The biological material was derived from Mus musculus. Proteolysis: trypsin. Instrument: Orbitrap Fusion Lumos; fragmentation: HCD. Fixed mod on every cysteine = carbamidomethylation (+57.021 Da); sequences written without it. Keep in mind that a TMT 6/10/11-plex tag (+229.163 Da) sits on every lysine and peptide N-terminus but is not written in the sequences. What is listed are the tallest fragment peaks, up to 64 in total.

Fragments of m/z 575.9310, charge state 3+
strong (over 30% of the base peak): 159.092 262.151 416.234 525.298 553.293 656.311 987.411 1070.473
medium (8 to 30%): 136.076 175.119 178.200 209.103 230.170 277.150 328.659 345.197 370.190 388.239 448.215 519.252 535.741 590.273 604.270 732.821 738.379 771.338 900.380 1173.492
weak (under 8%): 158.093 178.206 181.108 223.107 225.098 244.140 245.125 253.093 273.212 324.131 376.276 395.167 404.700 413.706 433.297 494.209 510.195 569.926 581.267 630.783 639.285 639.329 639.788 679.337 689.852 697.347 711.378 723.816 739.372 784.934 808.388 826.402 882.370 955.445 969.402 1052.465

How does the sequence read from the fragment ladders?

The precursor is at m/z 575.9310, its charge is 3+, and its neutral mass is 1724.771 Da.

We read the y series from the C-terminus, starting from water plus a proton (19.018):
y1 175.119: +156.101 = R
y2 262.151: +87.032 = S
y? 448.215: +186.064 = possibly W, or A + D, or E + G (order not shown)
y? 519.252: +71.037 = A
y? 656.311: +137.059 = H
y? 771.338: +115.027 = D
y? 900.380: +129.042 = E
y? 987.411: +87.031 = S
y? 1173.492: +186.081 = W
Delta mass, final y ion to intact peptide (MH+): 552.29 = possibly H + W, after taking off the terminal +229.16 (order not shown)

b ladder, read from the N-terminal end, beginning with a proton (1.007):
b1 345.197: +344.190 = D with the terminal +229.16
b2 416.234: +71.037 = A
b3 553.293: +137.059 = H
b4 739.372: +186.079 = W
b5 826.402: +87.030 = S
b6 955.445: +129.043 = E
b7 1070.473: +115.028 = D

Putting the steps together: DAHWSEDHA[186.064 Da]SR. This is not a full sequence.

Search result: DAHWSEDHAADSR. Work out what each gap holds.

The gap of 186.064 is AD, calculated 186.064.
Whole peptide: calculated 1724.771 Da, measured 1724.771.

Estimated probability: 0.99
Explained peaks: y1 (175.119), y2 (262.151), y4 (448.215), y5 (519.252), y6 (656.311), y6(2+) (328.659), y7 (771.338), y8 (900.380), y9 (987.411), y9(2+) (494.209), y10 (1173.492), b1 (345.197), b2 (416.234), b3 (553.293), b3(2+) (277.150), b4 (739.372), b4(2+) (370.190), b5 (826.402), b5(2+) (413.706), b6 (955.445), b7 (1070.473), b7(2+) (535.741), b8(2+) (604.270), b9(2+) (639.788), b11(2+) (732.821), y1-NH3 (158.093), y2-H2O (244.140), y2-NH3 (245.125), y6-NH3 (639.285), y8-H2O (882.370), y9-H2O (969.402), b5-H2O (808.388), b5-H2O(2+) (404.700), b7-H2O (1052.465), b9-H2O(2+) (630.783), b11-H2O(2+) (723.816), a2 (388.239), a3 (525.298), a4 (711.378), parent-H2O(3+) (569.926), AH-CO internal (181.108), AH internal (209.103), DH-CO internal (225.098), DH internal (253.093), DHA internal (324.131), DHAA internal (395.167), Imm-W (159.092), whole tag (230.170)